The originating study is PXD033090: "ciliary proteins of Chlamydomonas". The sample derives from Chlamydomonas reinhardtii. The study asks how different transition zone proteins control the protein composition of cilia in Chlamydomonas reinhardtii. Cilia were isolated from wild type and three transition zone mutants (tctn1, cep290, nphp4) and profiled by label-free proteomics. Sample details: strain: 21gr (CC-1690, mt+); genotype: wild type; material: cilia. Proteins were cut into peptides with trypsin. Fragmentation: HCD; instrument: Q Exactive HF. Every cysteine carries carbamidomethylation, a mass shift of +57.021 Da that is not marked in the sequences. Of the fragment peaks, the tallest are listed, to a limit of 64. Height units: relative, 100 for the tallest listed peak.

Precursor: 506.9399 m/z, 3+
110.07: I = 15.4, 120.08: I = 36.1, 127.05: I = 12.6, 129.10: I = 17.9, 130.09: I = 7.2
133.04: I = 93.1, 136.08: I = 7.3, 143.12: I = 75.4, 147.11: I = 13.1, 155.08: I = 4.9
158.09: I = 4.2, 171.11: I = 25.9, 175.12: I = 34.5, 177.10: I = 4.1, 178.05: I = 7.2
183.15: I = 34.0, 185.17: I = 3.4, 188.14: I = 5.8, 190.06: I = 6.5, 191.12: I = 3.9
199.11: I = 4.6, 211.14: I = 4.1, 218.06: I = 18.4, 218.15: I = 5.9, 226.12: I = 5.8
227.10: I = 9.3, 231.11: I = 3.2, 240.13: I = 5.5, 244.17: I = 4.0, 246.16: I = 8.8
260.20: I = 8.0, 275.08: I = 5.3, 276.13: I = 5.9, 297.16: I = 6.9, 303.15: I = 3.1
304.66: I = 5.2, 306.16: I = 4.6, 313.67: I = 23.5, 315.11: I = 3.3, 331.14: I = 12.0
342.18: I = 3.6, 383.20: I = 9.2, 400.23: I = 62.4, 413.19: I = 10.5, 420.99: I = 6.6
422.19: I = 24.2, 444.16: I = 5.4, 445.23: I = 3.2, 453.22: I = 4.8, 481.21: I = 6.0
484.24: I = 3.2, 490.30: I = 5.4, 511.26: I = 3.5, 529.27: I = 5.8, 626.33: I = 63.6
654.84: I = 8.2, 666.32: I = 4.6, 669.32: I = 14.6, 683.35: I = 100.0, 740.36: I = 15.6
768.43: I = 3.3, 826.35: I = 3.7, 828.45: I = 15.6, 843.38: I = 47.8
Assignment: PIGGGATHPAGSGVAAAK - low
Neutral mass: 1517.798 Da
Labelled peaks: {"imm(H)": 110.07, "y1-H2O": 129.10, "y1-NH3": 130.09, "y1": 147.11, "a2": 183.15, "b2": 211.14, "y2": 218.15, "y15++": 626.33, "y16++": 654.84, "y10": 828.45}